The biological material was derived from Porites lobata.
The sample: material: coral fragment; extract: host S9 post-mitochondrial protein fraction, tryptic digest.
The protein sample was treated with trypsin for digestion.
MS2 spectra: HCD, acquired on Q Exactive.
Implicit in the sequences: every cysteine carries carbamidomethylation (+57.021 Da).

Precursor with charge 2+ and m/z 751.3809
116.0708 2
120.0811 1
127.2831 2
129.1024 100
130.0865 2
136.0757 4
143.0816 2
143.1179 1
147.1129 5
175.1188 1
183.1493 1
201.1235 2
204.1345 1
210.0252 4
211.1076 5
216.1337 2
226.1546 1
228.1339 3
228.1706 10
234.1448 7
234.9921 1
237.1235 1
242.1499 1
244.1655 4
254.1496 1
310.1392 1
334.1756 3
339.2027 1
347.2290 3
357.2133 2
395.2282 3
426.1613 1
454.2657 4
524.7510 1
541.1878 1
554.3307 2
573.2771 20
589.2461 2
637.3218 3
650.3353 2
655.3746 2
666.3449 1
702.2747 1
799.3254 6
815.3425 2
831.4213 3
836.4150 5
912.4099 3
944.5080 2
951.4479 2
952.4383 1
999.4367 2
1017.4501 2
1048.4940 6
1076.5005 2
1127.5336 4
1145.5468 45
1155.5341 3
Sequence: [Acetyl]-SVKPPDWSTDISK
Probability correct: 99%
Not ruled out: none found
Mods: acetylation on the N-terminus
Molecular formula: C67H104N16O23
Monoisotopic mass: 1500.7460 Da
Share of listed intensity explained: 78%
Cleavages seen: 9 of 12
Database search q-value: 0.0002
Taxon: Porites lobata
Residues whose order the peaks leave open: S1-V2, S8-D10
Explained peaks: {"129.10": "y1-H2O", "130.09": "y1-NH3", "147.11": "y1", "201.12": "a2", "211.11": "b2-H2O", "216.13": "y2-H2O", "226.15": "int(KP)", "228.17": "int(VK)", "234.14": "y2", "310.14": "int(PPD)", "339.20": "b3-H2O", "347.23": "y3", "357.21": "b3", "454.27": "b4", "524.75": "y9++", "573.28": "y10++", "637.32": "y11++", "650.34": "y6", "666.34": "b6", "702.27": "int(PDWSTD)", "836.42": "y7", "951.45": "y8", "1048.49": "y9", "1127.53": "y10-H2O", "1145.55": "y10", "1155.53": "b10"}